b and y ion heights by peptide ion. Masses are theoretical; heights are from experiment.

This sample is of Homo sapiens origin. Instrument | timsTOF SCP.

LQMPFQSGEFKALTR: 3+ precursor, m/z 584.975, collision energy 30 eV
242.150,100 <b2>
373.190,81 <b3>
461.261,72 <y8^2>
568.807,45 <y10^2>
588.383,46 <y5>
642.341,47 <y11^2>
690.867,72 <y12^2>
735.451,38 <y6>
756.387,65 <y13^2>
820.417,56 <y14^2>
1008.547,57 <y9>
1136.606,17 <y10>

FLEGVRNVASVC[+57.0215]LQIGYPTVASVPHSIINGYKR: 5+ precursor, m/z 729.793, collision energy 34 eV
261.160,58 <b2>
390.202,64 <b3>
458.256,69 <b8^2>
523.299,9 <y4>
544.304,98 <y9^2>
592.830,96 <y10^2>
637.342,63 <y5>
666.840,57 <b12^2>
685.881,56 <y12^2>
702.393,53 <b6>
721.399,100 <y13^2>
750.426,71 <y6>
770.933,62 <y14^2>
821.457,46 <y15^2>
863.510,80 <y7>
869.984,43 <y16^2>
915.505,46 <b8>
951.515,78 <y17^2>
980.026,42 <y18^2>
986.542,64 <b9>
1002.522,51 <b18^2>
1036.568,58 <y19^2>
1073.574,68 <b10>
1172.642,44 <b11>
1184.653,32 <y10>
1332.673,24 <b12>

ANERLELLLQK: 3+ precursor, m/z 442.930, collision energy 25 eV
275.171,46 <y2>
388.255,65 <y3>
471.231,41 <b4>
501.340,89 <y4>
571.351,100 <y9^2>
584.315,39 <b5>
614.424,39 <y5>
628.372,31 <y10^2>
713.358,7 <b6>
743.466,28 <y6>
826.442,43 <b7>

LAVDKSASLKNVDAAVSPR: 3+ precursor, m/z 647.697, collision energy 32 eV
343.198,37 <b7^2>
359.204,42 <y3>
386.714,73 <b8^2>
399.224,38 <b4>
458.272,75 <y4>
464.746,33 <y9^2>
507.303,41 <b10^2>
528.793,100 <y10^2>
529.309,39 <y5>
564.325,38 <b11^2>
600.346,35 <y6>
613.859,58 <b12^2>
614.351,52 <b6>
664.370,61 <y13^2>
671.372,56 <b13^2>
706.891,50 <b14^2>
707.886,41 <y14^2>
715.373,34 <y7>
771.934,44 <y15^2>
772.420,71 <b8>
791.944,62 <b16^2>
814.442,19 <y8>
829.447,36 <y16^2>
883.986,39 <b18^2>
885.504,40 <b9>
914.500,19 <y18^2>
928.485,53 <y9>

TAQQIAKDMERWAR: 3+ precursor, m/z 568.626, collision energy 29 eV
301.151,56 <b3>
424.713,51 <y6^2>
429.209,28 <b4>
432.235,35 <y3>
482.227,54 <y7^2>
546.274,47 <y8^2>
581.793,54 <y9^2>
588.336,46 <y4>
638.335,100 <y10^2>
702.364,36 <y11^2>
741.425,45 <b7>
766.394,36 <y12^2>
801.912,43 <y13^2>
848.420,15 <y6>
856.452,27 <b8>
1091.542,36 <y8>

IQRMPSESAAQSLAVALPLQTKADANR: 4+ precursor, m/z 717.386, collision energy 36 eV
238.117,70 <y4^2>
242.150,59 <b2>
360.199,99 <y3>
388.206,31 <y7^2>
398.251,37 <b3>
465.229,80 <b8^2>
475.226,46 <y4>
500.748,47 <b9^2>
508.778,70 <y9^2>
529.292,56 <b4>
536.266,81 <b10^2>
546.263,28 <y5>
557.304,91 <y10^2>
600.296,90 <b11^2>
613.846,100 <y11^2>
643.812,7 <b12^2>
649.365,78 <y12^2>
674.358,45 <y6>
698.899,46 <y13^2>
713.376,32 <b6>
734.418,97 <y14^2>
735.872,59 <b14^2>
775.406,37 <y7>
790.960,54 <y15^2>
820.925,16 <b16^2>
834.476,92 <y16^2>
842.419,23 <b7>
898.505,31 <y17^2>
903.464,48 <y8>
929.451,15 <b8>
982.535,66 <b19^2>
1000.488,37 <b9>
1071.525,8 <b10>
1077.579,16 <y21^2>
1113.601,19 <y10>
1169.622,17 <y23^2>

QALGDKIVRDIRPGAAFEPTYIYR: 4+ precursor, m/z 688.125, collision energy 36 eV
313.187,69 <b3>
338.182,78 <y2>
370.208,7 <b4>
406.719,64 <y6^2>
451.266,53 <y3>
471.240,8 <y7^2>
491.296,100 <b9^2>
548.809,38 <b10^2>
580.293,30 <y9^2>
614.330,55 <y4>
692.848,60 <y12^2>
715.377,67 <y5>
726.414,26 <b7>
770.899,43 <y13^2>
795.957,42 <b15^2>
812.430,60 <y6>
825.483,17 <b8>
827.441,46 <y14^2>
884.954,41 <y15^2>
941.473,19 <y7>